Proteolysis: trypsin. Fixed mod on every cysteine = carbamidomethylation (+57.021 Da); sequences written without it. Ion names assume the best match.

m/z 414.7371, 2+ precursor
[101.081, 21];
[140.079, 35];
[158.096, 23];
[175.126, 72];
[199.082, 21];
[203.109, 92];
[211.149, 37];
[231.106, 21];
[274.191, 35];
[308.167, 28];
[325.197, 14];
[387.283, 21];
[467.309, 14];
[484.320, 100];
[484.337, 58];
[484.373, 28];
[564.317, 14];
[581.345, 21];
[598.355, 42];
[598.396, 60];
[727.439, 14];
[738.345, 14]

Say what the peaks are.
y2 274.191
y4 484.320
y5 598.355
y5-NH3 581.345

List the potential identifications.
TENPLVR
Estimated confidence: 95%

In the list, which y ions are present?
y2, y4 and y5.

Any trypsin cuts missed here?
Missed cleavages: none.

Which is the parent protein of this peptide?
NADH-quinone oxidoreductase subunit G (EGM89_05315, A0AB74KLD8, Helicobacter pylori), residues 375 to 381; the same sequence is also encoded elsewhere (other genes: 38).